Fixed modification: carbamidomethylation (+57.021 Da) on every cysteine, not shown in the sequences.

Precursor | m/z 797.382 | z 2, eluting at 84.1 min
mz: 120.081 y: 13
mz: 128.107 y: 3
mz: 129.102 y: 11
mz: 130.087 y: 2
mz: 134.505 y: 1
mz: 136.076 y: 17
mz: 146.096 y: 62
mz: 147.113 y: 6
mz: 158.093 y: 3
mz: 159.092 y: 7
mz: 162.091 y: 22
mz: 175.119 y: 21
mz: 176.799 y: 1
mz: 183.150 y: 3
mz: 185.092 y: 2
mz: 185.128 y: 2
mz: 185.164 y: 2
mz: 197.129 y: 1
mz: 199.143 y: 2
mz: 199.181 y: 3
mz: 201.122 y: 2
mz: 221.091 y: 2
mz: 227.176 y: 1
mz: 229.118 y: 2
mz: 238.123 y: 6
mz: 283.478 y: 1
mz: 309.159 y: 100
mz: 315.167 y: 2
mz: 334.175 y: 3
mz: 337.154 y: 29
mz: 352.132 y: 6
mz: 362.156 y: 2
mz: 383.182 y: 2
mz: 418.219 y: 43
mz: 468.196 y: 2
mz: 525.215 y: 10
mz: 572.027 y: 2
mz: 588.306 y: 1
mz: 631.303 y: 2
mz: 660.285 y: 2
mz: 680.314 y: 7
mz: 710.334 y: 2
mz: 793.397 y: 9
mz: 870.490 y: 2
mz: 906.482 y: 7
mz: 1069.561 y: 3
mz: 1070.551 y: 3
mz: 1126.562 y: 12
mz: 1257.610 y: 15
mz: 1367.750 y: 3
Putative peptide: [Delta:H(2)C(2)]-YFMGYLLFDGWR
Confidence in the match: very likely, 85%
Mods: an acetaldehyde adduct on the N-terminus; Theoretical neutral mass: 1592.7486 Da; Explained intensity: 71%; Cleavages seen: 8 of 11; From protein: Flagellar filament outer layer protein (flaA, Q73M00); Residues: 212-223; Taxon: Treponema denticola; Stretches of unproven order: Y1-F2, F8-D9, G10-W11
Assigned peaks:
mz: 120.081 y: 13 assignment: imm. F
mz: 128.107 y: 3 assignment: ?
mz: 129.102 y: 11 assignment: ?
mz: 130.087 y: 2 assignment: ?
mz: 134.505 y: 1 assignment: ?
mz: 136.076 y: 17 assignment: imm. Y
mz: 146.096 y: 62 assignment: ?
mz: 147.113 y: 6 assignment: ?
mz: 158.093 y: 3 assignment: y1-NH3+
mz: 159.092 y: 7 assignment: imm. W
mz: 162.091 y: 22 assignment: a1+
mz: 175.119 y: 21 assignment: y1+
mz: 176.799 y: 1 assignment: ?
mz: 183.150 y: 3 assignment: ?
mz: 185.092 y: 2 assignment: ?
mz: 185.128 y: 2 assignment: ?
mz: 185.164 y: 2 assignment: ?
mz: 197.129 y: 1 assignment: ?
mz: 199.143 y: 2 assignment: ?
mz: 199.181 y: 3 assignment: int LL-CO
mz: 201.122 y: 2 assignment: ?
mz: 221.091 y: 2 assignment: int GY
mz: 227.176 y: 1 assignment: int LL
mz: 229.118 y: 2 assignment: ?
mz: 238.123 y: 6 assignment: ?
mz: 283.478 y: 1 assignment: ?
mz: 309.159 y: 100 assignment: a2+
mz: 315.167 y: 2 assignment: ?
mz: 334.175 y: 3 assignment: int GYL
mz: 337.154 y: 29 assignment: b2+
mz: 352.132 y: 6 assignment: int MGY
mz: 362.156 y: 2 assignment: ?
mz: 383.182 y: 2 assignment: ?
mz: 418.219 y: 43 assignment: y3+
mz: 468.196 y: 2 assignment: b3+
mz: 525.215 y: 10 assignment: b4+
mz: 572.027 y: 2 assignment: ?
mz: 588.306 y: 1 assignment: ?
mz: 631.303 y: 2 assignment: ?
mz: 660.285 y: 2 assignment: ?
mz: 680.314 y: 7 assignment: y5+
mz: 710.334 y: 2 assignment: ?
mz: 793.397 y: 9 assignment: y6+
mz: 870.490 y: 2 assignment: ?
mz: 906.482 y: 7 assignment: y7+
mz: 1069.561 y: 3 assignment: ?
mz: 1070.551 y: 3 assignment: ?
mz: 1126.562 y: 12 assignment: y9+
mz: 1257.610 y: 15 assignment: y10+
mz: 1367.750 y: 3 assignment: ?

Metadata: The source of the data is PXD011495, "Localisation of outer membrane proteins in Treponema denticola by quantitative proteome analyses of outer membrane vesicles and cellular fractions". The sample was obtained from Treponema denticola ATCC 35405. Label-free proteomics of Treponema denticola outer membrane vesicles and cellular fractions to localise outer membrane proteins and lipoproteins. Whole cell samples are compared with other fractions across replicates. Sample details: strain: ATCC 35405. Enzyme used for proteolysis: trypsin. Instrument of acquisition: Q Exactive.